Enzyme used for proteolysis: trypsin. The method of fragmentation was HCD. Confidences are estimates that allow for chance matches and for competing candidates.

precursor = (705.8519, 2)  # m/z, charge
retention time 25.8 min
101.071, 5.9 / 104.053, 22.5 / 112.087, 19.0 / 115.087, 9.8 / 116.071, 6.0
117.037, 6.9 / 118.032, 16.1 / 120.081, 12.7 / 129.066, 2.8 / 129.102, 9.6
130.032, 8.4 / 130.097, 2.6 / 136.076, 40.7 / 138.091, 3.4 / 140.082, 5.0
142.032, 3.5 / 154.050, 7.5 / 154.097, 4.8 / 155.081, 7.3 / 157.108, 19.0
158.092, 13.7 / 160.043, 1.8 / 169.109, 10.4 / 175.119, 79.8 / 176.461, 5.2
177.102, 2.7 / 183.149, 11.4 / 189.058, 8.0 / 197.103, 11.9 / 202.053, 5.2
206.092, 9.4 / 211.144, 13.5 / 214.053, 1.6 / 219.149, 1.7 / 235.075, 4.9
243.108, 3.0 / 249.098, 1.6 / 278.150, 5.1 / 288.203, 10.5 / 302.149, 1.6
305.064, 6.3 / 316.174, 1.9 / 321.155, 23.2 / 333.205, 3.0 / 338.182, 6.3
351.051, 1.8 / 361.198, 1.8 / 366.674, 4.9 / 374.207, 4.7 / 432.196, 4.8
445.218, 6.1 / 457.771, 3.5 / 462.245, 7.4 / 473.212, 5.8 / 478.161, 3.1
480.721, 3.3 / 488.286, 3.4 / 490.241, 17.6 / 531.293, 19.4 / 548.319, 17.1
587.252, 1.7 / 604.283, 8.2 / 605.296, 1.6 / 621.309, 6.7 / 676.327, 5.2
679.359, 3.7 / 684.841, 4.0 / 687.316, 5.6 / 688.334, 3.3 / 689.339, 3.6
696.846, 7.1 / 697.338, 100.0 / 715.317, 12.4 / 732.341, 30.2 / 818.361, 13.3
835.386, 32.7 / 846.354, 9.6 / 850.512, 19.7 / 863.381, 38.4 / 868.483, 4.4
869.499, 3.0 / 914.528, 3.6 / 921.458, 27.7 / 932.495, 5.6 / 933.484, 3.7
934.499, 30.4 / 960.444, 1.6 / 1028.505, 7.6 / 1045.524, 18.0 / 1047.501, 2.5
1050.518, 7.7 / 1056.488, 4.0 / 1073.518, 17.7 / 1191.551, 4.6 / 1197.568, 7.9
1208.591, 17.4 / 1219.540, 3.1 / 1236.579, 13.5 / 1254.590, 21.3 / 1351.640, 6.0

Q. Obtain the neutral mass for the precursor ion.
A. Subtract 1.00728 from the m/z and multiply the result by 2: 1409.689 Da.

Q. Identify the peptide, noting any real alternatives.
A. RGFEGGQMPLYR [fairly high, 90%] or RGFEGGQMPIYR [very low, 10%]
I/L variants: identical fragment masses.

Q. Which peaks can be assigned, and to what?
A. parent-NH3^2 (697.338) | y1 (175.119) | immonium Y (136.076) | b8 (863.381) | a8 (835.386) | b7 (732.341) | y8 (921.458) | y2-NH3 (321.155) | immonium M (104.053) | y11 (1254.590) | y4-NH3 (531.293) | immonium R-NH3 (112.087) | y1-H2O (157.108) | a10 (1045.524) | b10 (1073.518) | b4 (490.241) | a11 (1208.591) | y4 (548.319) | y1-NH3 (158.092) | internal-PL (211.144) | b11 (1236.579) | immonium F (120.081) | b7-NH3 (715.317) | b2-NH3 (197.103) | internal-PL-CO (183.149) | b8-NH3 (846.354) | b6 (604.283) | y10 (1197.568) | a4 (462.245) | parent-H2O^2 (696.846) | y2 (338.182) | immonium Q (101.071) | b4-NH3 (473.212) | b7^2 (366.674) | b8^2 (432.196) | internal-PLY (374.207) | b10-NH3 (1056.488) | y5 (679.359) | b9^2 (480.721) | internal-GGQ (243.108) | a3 (333.205) | b3 (361.198) | b6-NH3 (587.252)

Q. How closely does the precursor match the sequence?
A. The calculated value is m/z 705.8510, and the resulting error is +1.3 ppm.

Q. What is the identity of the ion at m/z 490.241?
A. The peak at m/z 490.241 is b4: the first 4 residues (RGFE), charge 1+.

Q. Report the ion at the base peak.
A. The peak at m/z 697.338 belongs to parent-NH3^2, i.e. the whole peptide after loss of ammonia.

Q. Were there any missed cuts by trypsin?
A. Missed after R1; count 1.